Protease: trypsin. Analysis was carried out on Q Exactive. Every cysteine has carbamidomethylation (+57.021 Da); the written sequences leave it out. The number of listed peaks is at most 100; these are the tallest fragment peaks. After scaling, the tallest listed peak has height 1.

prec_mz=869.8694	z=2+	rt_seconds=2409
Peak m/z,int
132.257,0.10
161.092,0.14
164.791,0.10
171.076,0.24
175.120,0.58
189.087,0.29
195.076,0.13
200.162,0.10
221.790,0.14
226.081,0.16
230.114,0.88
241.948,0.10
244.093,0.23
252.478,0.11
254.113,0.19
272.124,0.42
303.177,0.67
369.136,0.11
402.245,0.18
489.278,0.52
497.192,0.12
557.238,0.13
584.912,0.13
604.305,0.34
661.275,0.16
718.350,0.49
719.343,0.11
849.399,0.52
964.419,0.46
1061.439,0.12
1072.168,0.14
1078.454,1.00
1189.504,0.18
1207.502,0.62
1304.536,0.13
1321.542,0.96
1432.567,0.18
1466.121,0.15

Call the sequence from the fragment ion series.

Precursor neutral mass is 1737.724 Da (m/z 869.8694, charge state 2+).

y fragments, read from the C-terminus, starting with one water and one proton (19.018):
y1 175.120: +156.102 = R
y2 303.177: +128.057 = Q
y3 402.245: +99.068 = V
y4 489.278: +87.033 = S
y5 604.305: +115.027 = D
y6 718.350: +114.045 = N
y8 964.419: +246.069 = tentatively D + M, order unknown
y9 1078.454: +114.035 = N
y10 1207.502: +129.048 = E
y11 1321.542: +114.040 = N
Remainder from the last y ion to MH+: 417.19 = residues left unassigned

The b series is read from the N-terminus and starts from a proton (1.007):
b2 189.087: +188.080 = tentatively G + M, or S + T, order unknown
b(n) 661.275: +472.188 = residues left unassigned

Given the precursor mass, the b ion at 189.087 and the y ion at 1321.542 break bonds that are 229.11 apart: tentatively Q + T, order unknown

Reading, N- to C-terminus: [gap 188.080][gap 229.11]NEN[gap 246.069]NDSVQR (unresolved stretches are given as masses).

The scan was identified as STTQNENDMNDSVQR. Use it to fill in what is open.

ST accounts for the 188.080 gap (calc. 188.080).
TQ accounts for the 229.11 gap (calc. 229.106).
DM accounts for the 246.069 gap (calc. 246.067).
Whole peptide: calculated 1737.722 Da, measured 1737.724.

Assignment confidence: confident
Ions assigned:
a2 161.092
b2-H2O 171.076
y1 175.120
b2 189.087
int(NE-H2O) 226.081
int(TQ) 230.114
int(NE) 244.093
b3-H2O 272.124
y2 303.177
y3 402.245
y4 489.278
y5 604.305
b6 661.275
y6 718.350
y8 964.419
y9-NH3 1061.439
y9 1078.454
y10 1207.502
y11 1321.542
y12-NH3 1432.567